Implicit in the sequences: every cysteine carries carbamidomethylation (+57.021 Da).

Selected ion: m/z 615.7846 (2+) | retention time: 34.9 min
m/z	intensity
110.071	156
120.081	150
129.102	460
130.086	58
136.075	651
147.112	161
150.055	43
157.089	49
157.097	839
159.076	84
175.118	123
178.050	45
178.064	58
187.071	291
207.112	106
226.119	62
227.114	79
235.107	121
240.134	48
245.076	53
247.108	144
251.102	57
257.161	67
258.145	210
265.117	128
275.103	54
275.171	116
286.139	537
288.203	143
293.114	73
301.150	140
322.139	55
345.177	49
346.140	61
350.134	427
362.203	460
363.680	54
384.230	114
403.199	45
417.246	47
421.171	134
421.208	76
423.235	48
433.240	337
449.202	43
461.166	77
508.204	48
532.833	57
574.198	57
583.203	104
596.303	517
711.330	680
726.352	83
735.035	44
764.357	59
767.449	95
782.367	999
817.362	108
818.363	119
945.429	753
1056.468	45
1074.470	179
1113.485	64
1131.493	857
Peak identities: 147.112: y(1) +K, 275.171: y(2) +Q, 362.203: y(3) +S, 433.240: y(4) +A, 596.303: y(5) +Y, 711.330: y(6) +D, 782.367: y(7) +A, 945.429: y(8) +Y, 1074.470: y(9) +E, 1131.493: y(10) +G, 157.097: b(2) +VG, 286.139: b(3) +E, 449.202: b(4) +Y, 130.086: y(1)-NH3, 257.161: y(2)-H2O, 345.177: y(3)-NH3, 764.357: y(7)-H2O, 1056.468: y(9)-H2O, 1113.485: y(10)-H2O, 129.102: a(2), 258.145: a(3), 421.208: a(4), 159.076: internal AS, 187.071: internal GE, 207.112: internal YA-CO, 235.107: internal YA, 265.117: internal EY-CO, 275.103: internal EY-H2O, 293.114: internal EY, 322.139: internal YAS, 350.134: internal GEY, 421.171: internal GEYA, 136.075: immonium Y
Matches:
#1 VGEYADYASQK (very high)
Mods: none | Formula: C54H79N13O20 | Theoretical neutral mass: 1229.5564 Da | Precursor mass error: -1.4 ppm | Intensity explained: 79% | Source protein: Late embryongenesis abundant protein (MP2, Q39871) | Residues: 132-142 | Organism: Glycine max | Observed mass: 1229.555 Da

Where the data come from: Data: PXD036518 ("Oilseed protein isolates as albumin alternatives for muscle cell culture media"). The proteins had been digested by trypsin. Fragmentation by HCD; spectra measured on Orbitrap Exploris 480.